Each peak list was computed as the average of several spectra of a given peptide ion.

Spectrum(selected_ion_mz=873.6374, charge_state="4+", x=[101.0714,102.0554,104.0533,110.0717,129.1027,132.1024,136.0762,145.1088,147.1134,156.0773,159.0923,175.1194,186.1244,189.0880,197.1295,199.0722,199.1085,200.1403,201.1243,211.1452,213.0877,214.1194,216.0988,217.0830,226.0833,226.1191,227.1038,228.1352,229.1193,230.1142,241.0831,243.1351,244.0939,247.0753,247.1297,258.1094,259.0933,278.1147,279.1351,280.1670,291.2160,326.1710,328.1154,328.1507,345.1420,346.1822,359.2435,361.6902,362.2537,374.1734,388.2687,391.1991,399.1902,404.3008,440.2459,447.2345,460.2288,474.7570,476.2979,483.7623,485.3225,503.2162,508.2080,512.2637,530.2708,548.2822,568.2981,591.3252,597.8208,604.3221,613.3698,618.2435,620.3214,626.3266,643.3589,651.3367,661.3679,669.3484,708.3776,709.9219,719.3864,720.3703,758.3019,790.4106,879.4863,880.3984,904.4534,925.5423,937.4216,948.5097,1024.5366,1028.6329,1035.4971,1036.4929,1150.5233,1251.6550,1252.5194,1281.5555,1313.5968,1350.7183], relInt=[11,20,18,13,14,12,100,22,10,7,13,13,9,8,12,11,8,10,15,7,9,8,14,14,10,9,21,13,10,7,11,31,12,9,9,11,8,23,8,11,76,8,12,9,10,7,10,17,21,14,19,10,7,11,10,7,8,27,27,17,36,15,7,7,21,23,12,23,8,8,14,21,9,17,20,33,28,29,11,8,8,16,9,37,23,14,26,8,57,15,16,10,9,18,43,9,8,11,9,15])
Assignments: y1 at 291.2160 | y2 at 362.2537 | y3 at 476.2979 | y4 at 591.3252 | y5 at 720.3703 | y6 at 880.3984 | y7 at 937.4216 | y8 at 1036.4929 | y10 at 1313.5968 | b2 at 346.1822 | b3 at 447.2345 | b4 at 548.2822 | b5 at 661.3679 | b6 at 790.4106 | b7 at 904.4534 | b8 at 1035.4971 | b9 at 1150.5233 | b10 at 1281.5555 | b4-H2O at 530.2708 | b5-H2O at 643.3589 | int SQE at 345.1420 | int YNI at 391.1991 | int YSQE at 508.2080 | imm(Q) at 101.0714 | imm(E) at 102.0554 | imm(M) at 104.0533 | imm(Y) at 136.0762 | intact tag at 145.1088
Call: [iTRAQ4plex]-NSTTIENMDMYSQEYNIYNVGC[Carbamidomethyl]EDNAK[iTRAQ4plex]
Probability correct: 99%
Modified residues: an iTRAQ 4-plex tag on the N-terminus, carbamidomethylation on C22 and an iTRAQ 4-plex tag on K27 | Share of listed intensity explained: 43% | Order not fixed by the main ion series: N1-S2, Y11-I17, Y18-N19

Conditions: The sample was taken from Plasmodium falciparum. MS/MS fragmentation: HCD.